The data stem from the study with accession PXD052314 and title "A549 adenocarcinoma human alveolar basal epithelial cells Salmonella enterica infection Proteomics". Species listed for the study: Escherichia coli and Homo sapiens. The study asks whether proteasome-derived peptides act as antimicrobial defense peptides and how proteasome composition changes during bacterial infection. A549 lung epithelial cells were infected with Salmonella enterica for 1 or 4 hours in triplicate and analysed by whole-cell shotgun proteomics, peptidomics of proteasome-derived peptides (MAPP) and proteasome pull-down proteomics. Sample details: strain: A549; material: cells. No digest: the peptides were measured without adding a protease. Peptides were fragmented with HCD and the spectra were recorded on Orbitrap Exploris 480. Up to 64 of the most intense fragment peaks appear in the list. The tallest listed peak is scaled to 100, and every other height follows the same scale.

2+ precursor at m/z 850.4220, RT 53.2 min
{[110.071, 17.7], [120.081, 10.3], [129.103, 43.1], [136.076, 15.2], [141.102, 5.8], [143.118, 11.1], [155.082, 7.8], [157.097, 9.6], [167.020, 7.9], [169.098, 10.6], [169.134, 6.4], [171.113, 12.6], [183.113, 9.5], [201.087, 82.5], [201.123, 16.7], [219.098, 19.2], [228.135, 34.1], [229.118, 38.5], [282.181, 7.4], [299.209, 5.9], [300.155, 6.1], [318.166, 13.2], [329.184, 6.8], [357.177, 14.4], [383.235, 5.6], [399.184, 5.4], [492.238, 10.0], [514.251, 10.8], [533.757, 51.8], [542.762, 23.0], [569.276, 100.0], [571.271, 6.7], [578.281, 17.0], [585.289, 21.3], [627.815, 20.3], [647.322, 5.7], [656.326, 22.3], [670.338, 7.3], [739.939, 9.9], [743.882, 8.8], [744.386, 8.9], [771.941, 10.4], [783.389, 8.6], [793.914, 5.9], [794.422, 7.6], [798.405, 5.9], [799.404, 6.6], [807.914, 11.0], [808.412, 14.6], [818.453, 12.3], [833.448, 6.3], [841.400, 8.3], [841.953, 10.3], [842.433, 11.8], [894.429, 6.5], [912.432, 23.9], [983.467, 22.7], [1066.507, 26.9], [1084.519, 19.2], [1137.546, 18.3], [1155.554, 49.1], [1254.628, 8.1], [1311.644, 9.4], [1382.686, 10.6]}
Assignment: APITSDPTEATAVGAVEA [confident, 99%]
PTMs: none | Calculated monoisotopic mass: 1698.8312 Da | Error: -1.0 ppm | Share of listed intensity explained: 42% | Backbone bonds with an ion: 12 of 17 | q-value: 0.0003 | From protein: Pyruvate kinase PKM (PKM, P14618) | Position in protein: 402-419 | Neutral mass: 1698.829 Da | Order not shown by the fragments: A1-P2, T4-D6, P7-T8, E17-A18
What each peak is: y2 (219.098) | y3 (318.166) | b2 (169.098) | b3 (282.181) | b6 (585.289) | b8 (783.389) | b9 (912.432) | b10 (983.467) | b11 (1084.519) | b12 (1155.554) | b13 (1254.628) | b14 (1311.644) | b15 (1382.686) | y2-H2O (201.087) | y3-H2O (300.155) | b9-H2O (894.429) | b11-H2O (1066.507) | b12-H2O (1137.546) | a2 (141.102) | AVG internal (228.135) | TAVG internal (329.184) | GAVE internal (357.177) | PITSD internal (514.251) | PTEATA internal (571.271)